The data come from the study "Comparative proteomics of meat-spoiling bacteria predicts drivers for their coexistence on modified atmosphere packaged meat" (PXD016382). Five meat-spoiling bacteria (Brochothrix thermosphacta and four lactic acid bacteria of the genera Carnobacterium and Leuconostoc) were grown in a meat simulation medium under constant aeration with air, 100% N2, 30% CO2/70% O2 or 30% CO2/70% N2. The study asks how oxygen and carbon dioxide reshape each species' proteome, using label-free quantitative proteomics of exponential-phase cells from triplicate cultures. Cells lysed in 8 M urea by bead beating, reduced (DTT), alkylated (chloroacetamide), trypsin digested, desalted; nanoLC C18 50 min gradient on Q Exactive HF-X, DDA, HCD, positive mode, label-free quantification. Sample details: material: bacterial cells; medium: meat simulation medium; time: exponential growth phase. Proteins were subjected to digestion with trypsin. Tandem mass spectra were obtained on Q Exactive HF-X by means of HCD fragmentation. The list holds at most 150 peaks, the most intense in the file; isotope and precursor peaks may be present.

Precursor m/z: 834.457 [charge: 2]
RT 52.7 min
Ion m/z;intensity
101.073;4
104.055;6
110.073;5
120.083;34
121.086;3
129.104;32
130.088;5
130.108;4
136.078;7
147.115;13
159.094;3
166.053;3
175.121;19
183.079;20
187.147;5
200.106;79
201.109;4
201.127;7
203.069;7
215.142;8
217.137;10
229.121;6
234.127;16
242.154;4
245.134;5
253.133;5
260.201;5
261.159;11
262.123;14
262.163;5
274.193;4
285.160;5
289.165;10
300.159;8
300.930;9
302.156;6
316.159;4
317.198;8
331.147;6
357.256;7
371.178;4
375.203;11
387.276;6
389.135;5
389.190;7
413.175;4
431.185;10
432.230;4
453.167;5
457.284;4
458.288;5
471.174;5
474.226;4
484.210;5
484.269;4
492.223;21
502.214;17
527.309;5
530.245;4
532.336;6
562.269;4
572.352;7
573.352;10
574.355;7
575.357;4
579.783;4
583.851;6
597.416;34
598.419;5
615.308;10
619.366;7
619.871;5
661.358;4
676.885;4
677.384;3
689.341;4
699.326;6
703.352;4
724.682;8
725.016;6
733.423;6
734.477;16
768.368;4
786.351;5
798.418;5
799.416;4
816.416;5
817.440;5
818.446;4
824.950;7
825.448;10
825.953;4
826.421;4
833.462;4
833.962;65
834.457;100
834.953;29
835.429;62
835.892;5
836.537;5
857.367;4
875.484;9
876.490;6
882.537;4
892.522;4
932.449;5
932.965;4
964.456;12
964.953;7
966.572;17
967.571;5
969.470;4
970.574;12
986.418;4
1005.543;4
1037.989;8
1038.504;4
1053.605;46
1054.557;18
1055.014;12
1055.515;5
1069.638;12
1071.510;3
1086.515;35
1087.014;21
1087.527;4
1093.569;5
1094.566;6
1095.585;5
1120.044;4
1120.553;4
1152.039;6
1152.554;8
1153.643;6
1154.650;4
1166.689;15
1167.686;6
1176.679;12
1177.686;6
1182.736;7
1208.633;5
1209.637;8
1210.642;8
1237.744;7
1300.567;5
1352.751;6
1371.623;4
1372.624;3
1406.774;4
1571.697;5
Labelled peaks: y1 +R at 175.121; y2 +V at 274.193; y3 +L at 387.276; y5 +PI at 597.416; y6 +H at 734.477; y8 +MT at 966.572; y9 +S at 1053.605; y9^2 at 527.309; y10 +L at 1166.689; y10^2 at 583.851; y11^2 +A at 619.366; y12 +D at 1352.751; y12^2 at 676.885; y13^2 +L at 733.423; b2 +SD at 203.069; b3 +L at 316.159; b4 +D at 431.185; b6 +AL at 615.308; b4-18 at 413.175; b5-18 at 484.210; parent-18^2 at 825.448; parent^2 at 834.457; internal LDA at 300.159; immonium M at 104.055; immonium H at 110.073; y5 isotope at 598.419; y11^2 isotope at 619.871; y12^2 isotope at 677.384; parent-18^2 isotope at 825.953; parent^2 isotope at 834.953; y8 isotope at 967.571; y10 isotope at 1167.686
Ranked matches:
#1 SDLDALSMTHPILVR	very high, 99%
Chemical formula: C72H122N20O23S
Calculated mass: 1666.8712 Da
Intensity explained: 29%
Bonds covered: 11 of 14
Protein match: Amidohydrolase (RAK27_16275, A0AAW9K6H0)
Position in protein: 125-139
Measured neutral mass: 1666.899 Da